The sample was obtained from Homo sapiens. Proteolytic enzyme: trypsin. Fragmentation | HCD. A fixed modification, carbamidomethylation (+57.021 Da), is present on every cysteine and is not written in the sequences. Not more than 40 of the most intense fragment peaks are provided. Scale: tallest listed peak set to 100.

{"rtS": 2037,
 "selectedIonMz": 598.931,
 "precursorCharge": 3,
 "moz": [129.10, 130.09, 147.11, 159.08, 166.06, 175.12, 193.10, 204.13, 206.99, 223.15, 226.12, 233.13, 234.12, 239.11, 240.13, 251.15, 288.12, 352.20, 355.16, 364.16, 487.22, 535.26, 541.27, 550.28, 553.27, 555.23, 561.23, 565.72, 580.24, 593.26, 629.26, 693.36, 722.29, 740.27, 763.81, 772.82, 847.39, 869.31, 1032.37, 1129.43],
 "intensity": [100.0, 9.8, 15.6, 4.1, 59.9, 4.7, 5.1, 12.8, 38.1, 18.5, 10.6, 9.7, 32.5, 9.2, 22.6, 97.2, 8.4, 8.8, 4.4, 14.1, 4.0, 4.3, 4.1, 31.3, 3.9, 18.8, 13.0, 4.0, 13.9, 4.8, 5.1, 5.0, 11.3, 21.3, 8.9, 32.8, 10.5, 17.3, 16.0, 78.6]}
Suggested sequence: IHTGEKPYECSECGK
Match confidence: 0.85
Runners-up: n/a
Explained intensity: 66%
Bonds covered: 12 of 14
Precursor neutral mass: 1793.771 Da
Order taken from the database: G4-E5, S11-E12
Labelled peaks: 129.10 y1-H2O, 130.09 y1-NH3, 147.11 y1, 159.08 internal-TG, 204.13 y2, 223.15 a2, 239.11 internal-HT, 251.15 b2, 288.12 internal-TGE, 352.20 b3, 364.16 y3, 561.23 y14 3+, 580.24 y5, 593.26 parent-NH3 3+, 629.26 y10 2+, 722.29 y12 2+, 740.27 y6, 763.81 y13-H2O 2+, 772.82 y13 2+, 869.31 y7, 1032.37 y8, 1129.43 y9